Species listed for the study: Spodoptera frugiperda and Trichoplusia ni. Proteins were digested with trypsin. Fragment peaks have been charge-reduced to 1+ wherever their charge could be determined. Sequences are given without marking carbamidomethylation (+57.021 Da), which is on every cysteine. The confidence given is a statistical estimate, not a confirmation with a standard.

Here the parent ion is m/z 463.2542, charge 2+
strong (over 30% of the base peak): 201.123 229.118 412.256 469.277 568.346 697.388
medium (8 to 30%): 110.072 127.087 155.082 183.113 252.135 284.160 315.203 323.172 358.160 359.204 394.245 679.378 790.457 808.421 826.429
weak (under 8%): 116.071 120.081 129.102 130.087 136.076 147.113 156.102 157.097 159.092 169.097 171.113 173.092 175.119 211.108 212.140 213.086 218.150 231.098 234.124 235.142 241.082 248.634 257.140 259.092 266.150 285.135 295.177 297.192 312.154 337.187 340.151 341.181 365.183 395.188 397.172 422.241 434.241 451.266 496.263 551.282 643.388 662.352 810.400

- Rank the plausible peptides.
  VEEVGPPAK
Confidence: confident, 99%
Also possible: nothing close

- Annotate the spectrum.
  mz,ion
127.087,internal GP-CO
129.102,y_1-H2O
130.087,y_1-NH3
147.113,y_1
155.082,internal GP
157.097,internal VG
169.097,internal PA
201.123,a_2
211.108,b_2-H2O
218.150,y_2
229.118,b_2
231.098,internal EE-CO
235.142,y_5 2+
241.082,internal EE-H2O
252.135,internal GPP
259.092,internal EE
266.150,internal PPA
297.192,y_3-H2O
315.203,y_3
323.172,internal GPPA
340.151,b_3-H2O
358.160,b_3
394.245,y_4-H2O
412.256,y_4
469.277,y_5
568.346,y_6
679.378,y_7-H2O
697.388,y_7
808.421,y_8-H2O
826.429,y_8

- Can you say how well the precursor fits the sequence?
  Computed m/z 463.2531, giving +2.4 ppm error.